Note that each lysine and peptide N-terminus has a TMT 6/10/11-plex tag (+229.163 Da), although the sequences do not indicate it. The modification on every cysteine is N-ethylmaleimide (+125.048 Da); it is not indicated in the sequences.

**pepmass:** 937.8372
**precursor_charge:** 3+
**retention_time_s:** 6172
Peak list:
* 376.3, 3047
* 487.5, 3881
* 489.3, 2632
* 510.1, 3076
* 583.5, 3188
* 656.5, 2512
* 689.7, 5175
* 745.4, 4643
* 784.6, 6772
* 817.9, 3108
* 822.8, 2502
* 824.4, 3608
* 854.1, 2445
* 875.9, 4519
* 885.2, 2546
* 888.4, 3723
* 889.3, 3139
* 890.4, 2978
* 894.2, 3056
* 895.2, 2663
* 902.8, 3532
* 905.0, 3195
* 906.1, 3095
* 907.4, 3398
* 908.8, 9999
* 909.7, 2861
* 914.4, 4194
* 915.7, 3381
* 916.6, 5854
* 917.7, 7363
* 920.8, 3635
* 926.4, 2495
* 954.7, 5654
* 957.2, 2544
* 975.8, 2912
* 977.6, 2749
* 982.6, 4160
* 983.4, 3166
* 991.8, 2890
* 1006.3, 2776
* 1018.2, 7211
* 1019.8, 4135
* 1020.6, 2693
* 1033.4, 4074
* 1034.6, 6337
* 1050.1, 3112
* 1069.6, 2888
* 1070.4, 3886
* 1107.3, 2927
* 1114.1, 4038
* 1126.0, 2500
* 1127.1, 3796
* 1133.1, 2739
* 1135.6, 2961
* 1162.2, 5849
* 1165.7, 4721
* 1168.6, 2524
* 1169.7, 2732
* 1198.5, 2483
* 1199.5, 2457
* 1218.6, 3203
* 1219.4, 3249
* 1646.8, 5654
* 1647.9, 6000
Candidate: AIELQPHFPDAYCNLANALK
Match confidence: confident
Monoisotopic mass: 2810.4831 Da; Mass error: +2.4 ppm; Matched intensity: 29%; Bonds covered: 9 of 19; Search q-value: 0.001; Species: Mus musculus; Neutral mass: 2810.490 Da; Residues whose order the peaks leave open: A1-L4, P6-F8, P9-D10, A11-C13, A16-A18
Matched peaks:
784.6 → b5
1647.9 → y12 M+1
1162.2 → b18 2+
1646.8 → y12
689.7 → b10 2+
1165.7 → b8
745.4 → y5
920.8 → b13 2+
824.4 → y12 2+
1218.6 → b19 2+
583.5 → b8 2+
376.3 → y1
1069.6 → b16 2+ or y16-H2O 2+
977.6 → b14 2+
489.3 → y2
957.2 → y14-H2O 2+
656.5 → b4

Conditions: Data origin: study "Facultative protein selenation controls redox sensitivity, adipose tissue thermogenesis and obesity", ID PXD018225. Taxonomy: Mus musculus. Peptides were generated by digestion with trypsin. The spectra come from LTQ Orbitrap Velos, and fragmentation was by CID. Low-resolution MS/MS; allow 0.5 m/z on fragment masses.